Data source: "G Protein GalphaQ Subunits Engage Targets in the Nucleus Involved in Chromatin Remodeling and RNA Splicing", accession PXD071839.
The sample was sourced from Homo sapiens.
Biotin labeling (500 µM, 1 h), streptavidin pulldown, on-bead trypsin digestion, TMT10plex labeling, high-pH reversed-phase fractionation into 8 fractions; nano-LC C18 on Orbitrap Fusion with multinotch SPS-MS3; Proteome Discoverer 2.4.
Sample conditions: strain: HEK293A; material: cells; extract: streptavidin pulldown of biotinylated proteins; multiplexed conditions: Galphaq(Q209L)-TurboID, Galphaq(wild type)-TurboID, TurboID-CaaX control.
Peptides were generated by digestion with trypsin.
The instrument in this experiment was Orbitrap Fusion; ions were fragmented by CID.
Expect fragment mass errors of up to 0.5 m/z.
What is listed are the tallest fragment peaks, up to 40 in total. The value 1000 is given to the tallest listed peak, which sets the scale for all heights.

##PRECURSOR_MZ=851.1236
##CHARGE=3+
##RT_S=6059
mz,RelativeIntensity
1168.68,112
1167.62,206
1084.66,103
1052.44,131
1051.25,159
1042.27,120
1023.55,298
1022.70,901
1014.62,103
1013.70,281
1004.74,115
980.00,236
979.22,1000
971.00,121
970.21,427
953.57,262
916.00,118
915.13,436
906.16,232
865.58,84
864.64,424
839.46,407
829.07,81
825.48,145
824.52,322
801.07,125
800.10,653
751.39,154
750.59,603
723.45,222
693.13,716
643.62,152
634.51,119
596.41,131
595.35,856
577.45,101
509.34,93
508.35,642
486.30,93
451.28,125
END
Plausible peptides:
1. (+304.21)-H(+57.02)ELTEISNVDVETQSGK(+304.21)	60%
2. (+304.21)-HE(+57.02)LTEISNVDVETQSGK(+304.21)	10%
3. another sequence or form	30%
Same sequence; the site is what is uncertain.
Precursor neutral mass: 2550.349 Da
Fragment annotation, taking the likeliest candidate: 979.22 (b_14^2+) | 1022.70 (b_15^2+) | 595.35 (y_3) | 693.13 (b_9^2+) | 800.10 (b_11^2+) | 508.35 (y_2) | 750.59 (b_10^2+) | 915.13 (b_13^2+) | 970.21 (b_14-H2O^2+) | 864.64 (b_12^2+) | 824.52 (y_5) | 1013.70 (b_15-H2O^2+) | 953.57 (y_6) | 906.16 (y_14^2+ or b_13-H2O^2+) | 723.45 (y_4) | 1167.62 (y_8) | 1051.25 (b_16^2+) | 643.62 (b_8^2+) | 825.48 (y_5 iso1) | 596.41 (y_3 iso1) | 451.28 (y_1) | 1042.27 (b_16-H2O^2+) | 1168.68 (y_8 iso1) | 1084.66 (b_6) | 577.45 (y_3-H2O or b_7-H2O^2+) | 509.34 (y_2 iso1) | 486.30 (b_5^2+)